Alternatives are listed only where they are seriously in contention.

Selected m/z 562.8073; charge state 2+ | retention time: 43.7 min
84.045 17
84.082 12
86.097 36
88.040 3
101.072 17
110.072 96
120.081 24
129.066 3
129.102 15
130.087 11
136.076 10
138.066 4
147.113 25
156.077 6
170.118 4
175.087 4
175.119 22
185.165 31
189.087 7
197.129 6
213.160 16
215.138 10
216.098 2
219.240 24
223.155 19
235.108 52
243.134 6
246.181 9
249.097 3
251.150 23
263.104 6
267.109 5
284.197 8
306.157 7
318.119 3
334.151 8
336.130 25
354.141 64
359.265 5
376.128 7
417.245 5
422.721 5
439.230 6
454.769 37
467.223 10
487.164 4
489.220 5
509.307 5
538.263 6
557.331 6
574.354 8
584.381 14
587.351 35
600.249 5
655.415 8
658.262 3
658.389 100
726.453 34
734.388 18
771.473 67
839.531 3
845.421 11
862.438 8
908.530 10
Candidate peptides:
1. SEHLAGLIER 99%
Mods: none | Formula: C48H81N15O16 | Error: +1.3 ppm | Protein match: Eukaryotic translation initiation factor 3 subunit E (eIF3e, O77410) | Residues: 409-418 | Precursor neutral mass: 1123.600 Da | Residues the ladder does not order: S1-E2, G6-L7, I8-E9
Peak assignments: {"84.05": "immonium E-H2O", "86.10": "immonium L/I", "101.07": "internal AG-CO", "110.07": "immonium H", "129.07": "internal AG", "175.12": "y1", "189.09": "a2", "215.14": "internal IE-CO", "223.16": "internal HL-CO", "243.13": "internal IE", "249.10": "internal EH-H2O", "251.15": "internal HL", "267.11": "internal EH", "284.20": "internal GLI", "336.13": "b3-H2O", "354.14": "b3", "417.25": "y3", "439.23": "a4", "454.77": "y8++", "467.22": "b4", "538.26": "b5", "587.35": "y5", "658.39": "y6", "771.47": "y7", "908.53": "y8"}

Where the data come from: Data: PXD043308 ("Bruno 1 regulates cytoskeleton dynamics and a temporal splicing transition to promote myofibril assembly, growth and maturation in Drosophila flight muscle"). The sample originates from Drosophila melanogaster. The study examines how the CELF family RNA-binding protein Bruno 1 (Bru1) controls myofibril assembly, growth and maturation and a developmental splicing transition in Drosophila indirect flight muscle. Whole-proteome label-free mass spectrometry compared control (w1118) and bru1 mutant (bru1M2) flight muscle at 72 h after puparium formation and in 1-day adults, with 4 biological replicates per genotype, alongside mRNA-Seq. Sample conditions: material: flight muscle. Proteins were subjected to digestion with trypsin. Tandem mass spectra were obtained on Q Exactive HF by means of HCD fragmentation.